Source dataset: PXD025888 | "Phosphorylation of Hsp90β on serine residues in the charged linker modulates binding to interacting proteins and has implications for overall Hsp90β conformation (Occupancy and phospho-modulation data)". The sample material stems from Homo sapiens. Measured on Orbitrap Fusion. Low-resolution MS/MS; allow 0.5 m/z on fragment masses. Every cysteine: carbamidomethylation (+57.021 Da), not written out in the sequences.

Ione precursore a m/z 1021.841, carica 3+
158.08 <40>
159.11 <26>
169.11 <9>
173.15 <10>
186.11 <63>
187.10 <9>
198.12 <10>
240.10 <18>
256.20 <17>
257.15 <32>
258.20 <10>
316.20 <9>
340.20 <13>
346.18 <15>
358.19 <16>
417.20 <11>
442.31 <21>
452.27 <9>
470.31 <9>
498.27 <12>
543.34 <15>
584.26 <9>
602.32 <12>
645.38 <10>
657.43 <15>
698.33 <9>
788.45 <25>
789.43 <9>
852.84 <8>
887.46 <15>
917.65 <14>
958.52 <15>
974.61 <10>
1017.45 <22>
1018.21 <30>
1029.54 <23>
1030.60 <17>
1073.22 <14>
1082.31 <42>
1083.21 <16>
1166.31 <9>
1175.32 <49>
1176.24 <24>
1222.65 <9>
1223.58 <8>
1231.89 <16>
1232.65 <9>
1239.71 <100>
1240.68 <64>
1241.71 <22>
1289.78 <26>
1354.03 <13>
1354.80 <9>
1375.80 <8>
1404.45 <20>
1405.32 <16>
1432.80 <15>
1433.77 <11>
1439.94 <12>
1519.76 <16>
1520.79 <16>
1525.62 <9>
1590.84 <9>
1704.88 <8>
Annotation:
256.20 y2 +TK(+8.01)
442.31 y3 +W
543.34 y4 +T
657.43 y5 +N
788.45 y6 +M
887.46 y7 +V
958.52 y8 +A
1029.54 y9 +A
1239.71 y11 +PI
1375.80 y12 +K(+8.01)
1432.80 y13 +G
1519.76 y14 +S
1590.84 y15 +A
1704.88 y16 +N
852.84 y16 2+
917.65 y17 2+ +E
1082.31 y20 2+ +ESL
1175.32 y21 2+ +W
1231.89 y22 2+ +L
1354.03 y24 2+ +ED
1404.45 y25 2+ +T
1439.94 y26 2+ +A
186.11 b2 +NA
257.15 b3 +A
358.19 b4 +T
602.32 b6 +ED
1018.21 b19 2+
1073.22 y20-H2O 2+
1166.31 y21-H2O 2+
169.11 b2-NH3
240.10 b3-NH3
340.20 b4-H2O
470.31 b5-NH3
584.26 b6-H2O
698.33 b7-NH3
158.08 a2
1222.65 y11-NH3 or y22-H2O 2+
159.11 imm. W
789.43 y6 13C
1030.60 y9 13C
1240.68 y11 13C
1433.77 y13 13C
1520.79 y14 13C
Best match: NAATEDLWESLENASGK(+8.01)PIAAVMNTWTK(+8.01), 0.99
Chemical formula: C121[13C]12H207N31[15N]4O45S
Theoretical neutral mass: 3062.4990 Da
Intensity explained: 77%
Backbone bonds with an ion: 21 of 27
Protein match: Puromycin-sensitive aminopeptidase (NPEPPS, P55786)
Location: 472-499
Taxon: Homo sapiens
Measured neutral mass: 3062.501 Da